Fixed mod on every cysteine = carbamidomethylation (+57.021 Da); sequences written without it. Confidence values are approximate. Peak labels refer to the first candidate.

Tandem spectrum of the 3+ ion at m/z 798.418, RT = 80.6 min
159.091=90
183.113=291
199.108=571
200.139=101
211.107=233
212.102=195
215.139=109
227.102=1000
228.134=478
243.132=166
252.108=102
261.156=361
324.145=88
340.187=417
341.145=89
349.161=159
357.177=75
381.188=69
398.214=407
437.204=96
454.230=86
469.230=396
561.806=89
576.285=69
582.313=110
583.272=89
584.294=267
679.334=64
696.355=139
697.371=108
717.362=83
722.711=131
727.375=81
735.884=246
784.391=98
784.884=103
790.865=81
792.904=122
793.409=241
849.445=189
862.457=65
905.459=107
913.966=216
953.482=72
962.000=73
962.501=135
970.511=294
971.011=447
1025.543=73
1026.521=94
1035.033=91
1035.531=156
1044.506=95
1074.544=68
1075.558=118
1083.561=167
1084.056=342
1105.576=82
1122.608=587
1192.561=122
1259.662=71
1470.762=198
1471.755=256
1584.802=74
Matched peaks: y2 +NK at 261.156 | y3 +H at 398.214 | y4 +W at 584.294 | y5 +I at 697.371 | y8 +NLT at 1025.543 | y9 +P at 1122.608 | y9 2+ at 561.806 | y10 +H at 1259.662 | y12 +PN at 1470.762 | y12 2+ at 735.884 | y13 +N at 1584.802 | y13 2+ at 792.904 | y14 2+ +I at 849.445 | y15 2+ +E at 913.966 | y16 2+ +I at 970.511 | y17 2+ +E at 1035.033 | y18 2+ +P at 1083.561 | y18 3+ at 722.711 | b2 +IN at 228.134 | b4 +PE at 454.230 | b6 +IE at 696.355 | y3-NH3 at 381.188 | y9-NH3 at 1105.576 | y12-NH3 2+ at 727.375 | y13-NH3 2+ at 784.391 | y16-NH3 2+ at 962.000 | y17-NH3 2+ at 1026.521 | y18-H2O 2+ at 1074.544 | b2-NH3 at 211.107 | b4-NH3 at 437.204 | b6-NH3 at 679.334 | a2 at 200.139 | int. PE-CO at 199.108 | int. NP at 212.102 | int. LT at 215.139 | int. PE at 227.102 | int. EI at 243.132 | int. NH at 252.108 | int. WH at 324.145 | int. PEI at 340.187 | int. NPE at 341.145 | int. PNH at 349.161 | int. EIN at 357.177 | int. PEIE at 469.230 | int. PEIEI at 582.313 | imm(W) at 159.091 | y16-NH3 2+ isotope at 962.501 | y16 2+ isotope at 971.011 | y17 2+ isotope at 1035.531 | y18 2+ isotope at 1084.056 | y12 isotope at 1471.755
Candidates, best first:
* INPEIEINPNHPNLTIWHNK: 0.99
PTMs: none
Elemental formula: C108H165N31O31
Intensity explained: 87%
Bonds covered: 14 of 19
Protein: Carbon monoxide dehydrogenase (NSPZN2_10337, A0ABM8QEW1)
Location: 112-131
Order not shown by the fragments: I1-N2, P9-N10, N13-T15, N19-K20

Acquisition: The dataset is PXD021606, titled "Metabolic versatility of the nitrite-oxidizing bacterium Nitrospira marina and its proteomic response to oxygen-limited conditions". Source organism: Nitrospira marina Nb-295. Conditions of this sample: strain: Nb-295; material: cells. Protein cleavage by trypsin. Acquisition was done on Q Exactive.